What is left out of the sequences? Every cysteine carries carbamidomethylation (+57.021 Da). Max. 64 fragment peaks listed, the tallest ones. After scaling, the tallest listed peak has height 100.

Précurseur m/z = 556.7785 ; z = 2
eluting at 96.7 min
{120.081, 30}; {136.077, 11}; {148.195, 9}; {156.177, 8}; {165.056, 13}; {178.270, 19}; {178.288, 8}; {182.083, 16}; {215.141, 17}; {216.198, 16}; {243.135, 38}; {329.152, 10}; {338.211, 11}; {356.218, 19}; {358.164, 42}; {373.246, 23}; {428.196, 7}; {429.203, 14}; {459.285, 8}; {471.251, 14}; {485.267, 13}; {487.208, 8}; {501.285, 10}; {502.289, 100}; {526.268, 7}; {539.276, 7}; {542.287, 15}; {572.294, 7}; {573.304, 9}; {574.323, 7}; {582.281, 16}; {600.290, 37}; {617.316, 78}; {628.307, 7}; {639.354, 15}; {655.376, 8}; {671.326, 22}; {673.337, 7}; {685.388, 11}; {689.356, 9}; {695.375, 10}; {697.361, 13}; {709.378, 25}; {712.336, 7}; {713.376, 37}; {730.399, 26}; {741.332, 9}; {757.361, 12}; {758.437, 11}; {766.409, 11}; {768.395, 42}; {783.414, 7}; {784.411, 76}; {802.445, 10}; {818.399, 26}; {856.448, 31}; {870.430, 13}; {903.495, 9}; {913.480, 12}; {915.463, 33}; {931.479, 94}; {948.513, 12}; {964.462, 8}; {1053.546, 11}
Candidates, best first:
1) EIIEDLAFY (near certain, 99%)
Mods: none
Elemental formula: C53H77N9O17
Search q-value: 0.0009
Protein match: Transportin-3 (TNPO3, Q9Y5L0)
Location: 168-176
Species: Homo sapiens
Measured neutral mass: 1111.542 Da
Order taken from the database: E1-I2
Peaks accounted for: 182.083 is y1; 329.152 is y2; 628.307 is y5; 870.430 is y7; 741.332 is z6; 243.135 is b2; 356.218 is b3; 485.267 is b4; 600.290 is b5; 713.376 is b6; 784.411 is b7; 931.479 is b8; 373.246 is c3; 502.289 is c4; 617.316 is c5; 730.399 is c6; 948.513 is c8; 338.211 is b3-H2O; 582.281 is b5-H2O; 766.409 is b7-H2O; 913.480 is b8-H2O; 501.285 is c4-H; 215.141 is a2; 572.294 is a5; 358.164 is internal IED; 429.203 is internal EDLA; 471.251 is internal IIED; 120.081 is F immonium; 136.077 is Y immonium

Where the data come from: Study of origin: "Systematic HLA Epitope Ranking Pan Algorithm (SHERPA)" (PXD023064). In terms of species, the sample is from Homo sapiens. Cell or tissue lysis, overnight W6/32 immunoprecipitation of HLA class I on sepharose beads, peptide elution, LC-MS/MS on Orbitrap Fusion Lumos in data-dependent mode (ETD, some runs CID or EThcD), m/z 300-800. A protease was not used on the sample before the peptides were measured. Spectra were acquired by EThcD fragmentation; the instrument was Orbitrap Fusion Lumos.